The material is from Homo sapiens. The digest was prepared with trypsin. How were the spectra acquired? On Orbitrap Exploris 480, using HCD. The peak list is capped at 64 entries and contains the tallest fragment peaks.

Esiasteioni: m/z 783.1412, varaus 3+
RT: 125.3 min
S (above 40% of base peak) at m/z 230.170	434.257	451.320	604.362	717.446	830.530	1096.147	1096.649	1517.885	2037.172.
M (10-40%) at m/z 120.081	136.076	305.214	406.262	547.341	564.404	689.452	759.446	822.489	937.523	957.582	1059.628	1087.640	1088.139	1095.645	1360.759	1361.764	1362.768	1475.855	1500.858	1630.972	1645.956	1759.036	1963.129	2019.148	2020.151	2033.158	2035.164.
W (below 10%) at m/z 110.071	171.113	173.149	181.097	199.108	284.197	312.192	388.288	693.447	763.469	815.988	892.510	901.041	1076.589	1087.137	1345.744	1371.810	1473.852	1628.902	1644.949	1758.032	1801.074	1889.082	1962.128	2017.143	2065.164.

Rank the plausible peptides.
(+304.21)-ELGIIPTIIRDEELK(+304.21) (99%)

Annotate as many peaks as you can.
171.113: LG internal; 181.097: PT-H2O internal; 199.108: PT internal; 284.197: LGI internal; 305.214: tag ion; 312.192: IPT internal; 406.262: a1; 434.257: b1; 451.320: y1; 547.341: b2; 564.404: y2; 604.362: b3; 689.452: a4; 693.447: y3; 717.446: b4; 759.446: y10²⁺; 763.469: b11²⁺; 815.988: y11²⁺; 822.489: y4; 830.530: b5; 892.510: b13²⁺; 901.041: y13²⁺; 937.523: y5; 957.582: y14²⁺; 1076.589: y6-NH3; 1500.858: y10-NH3; 1517.885: y10; 1630.972: y11; 1801.074: y13

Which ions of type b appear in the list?
b1, b2, b3, b4, b5, b11 and b13.

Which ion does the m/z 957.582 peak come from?
The signal at m/z 957.582 is annotated y14²⁺: the last 14 residues (LGIIPTIIRDEELK), charge 2+.

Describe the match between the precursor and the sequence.
Against the calculated m/z of 783.1413, the error is -0.1 ppm.